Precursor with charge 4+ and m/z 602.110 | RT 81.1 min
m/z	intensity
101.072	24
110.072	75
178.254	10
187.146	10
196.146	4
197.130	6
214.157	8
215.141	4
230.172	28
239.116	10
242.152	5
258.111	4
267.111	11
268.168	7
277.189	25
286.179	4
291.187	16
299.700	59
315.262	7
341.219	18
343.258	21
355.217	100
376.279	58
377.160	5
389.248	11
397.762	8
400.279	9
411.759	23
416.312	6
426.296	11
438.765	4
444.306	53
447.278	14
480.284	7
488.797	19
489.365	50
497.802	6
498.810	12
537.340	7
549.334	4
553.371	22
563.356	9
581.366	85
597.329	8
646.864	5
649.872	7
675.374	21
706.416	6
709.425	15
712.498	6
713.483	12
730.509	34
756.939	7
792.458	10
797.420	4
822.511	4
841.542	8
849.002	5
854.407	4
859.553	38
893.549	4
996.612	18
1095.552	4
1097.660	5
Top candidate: [TMT6plex]-LTHQLATLNSTHEQLIK[TMT6plex]
Assignment confidence: 0.99
Other candidates: nothing close
Molecular formula: C101[13C]8H183N27[15N]2O31
Share of listed intensity explained: 81%
Protein's organism: Desulfitobacterium hafniense
Measured neutral mass: 2404.411 Da
Peak identities:
| m/z | ion |
|---|---|
| 101.072 | imm Q |
| 110.072 | imm H |
| 187.146 | int. TL-CO |
| 197.130 | int. TL-H2O |
| 214.157 | int. QL-CO |
| 215.141 | int. TL |
| 230.172 | intact tag |
| 239.116 | int. TH |
| 242.152 | int. QL |
| 258.111 | int. EQ |
| 267.111 | int. HE |
| 268.168 | int. LAT-H2O |
| 286.179 | int. LAT |
| 291.187 | b_3^2+ |
| 315.262 | a_1 |
| 343.258 | b_1 |
| 355.217 | b_4^2+ |
| 376.279 | y_1 |
| 411.759 | b_5^2+ |
| 416.312 | a_2 |
| 426.296 | b_2-H2O |
| 438.765 | b_6-NH3^2+ |
| 444.306 | b_2 |
| 447.278 | b_6^2+ |
| 488.797 | b_7-H2O^2+ |
| 489.365 | y_2 |
| 497.802 | b_7^2+ |
| 498.810 | y_6^2+ |
| 549.334 | y_7^2+ |
| 553.371 | a_3 |
| 563.356 | b_3-H2O |
| 581.366 | b_3 |
| 649.872 | y_9^2+ |
| 706.416 | y_10^2+ |
| 709.425 | b_4 |
| 712.498 | y_4-H2O |
| 713.483 | y_4-NH3 |
| 730.509 | y_4 |
| 756.939 | y_11^2+ |
| 792.458 | y_12^2+ |
| 822.511 | b_5 |
| 841.542 | y_5-H2O |
| 849.002 | y_13^2+ |
| 859.553 | y_5 |
| 893.549 | b_6 |
| 996.612 | y_6 |
| 1097.660 | y_7 |

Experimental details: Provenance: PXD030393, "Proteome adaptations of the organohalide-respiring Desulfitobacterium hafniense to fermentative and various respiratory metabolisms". Origin (species): Desulfitobacterium hafniense DCB-2. The sample: strain: DCB-2; material: cells; extract: OFF-Gel peptide fraction; fraction: 09. Digestion enzyme: trypsin. Spectra were acquired by HCD fragmentation; the instrument was Orbitrap Fusion Lumos.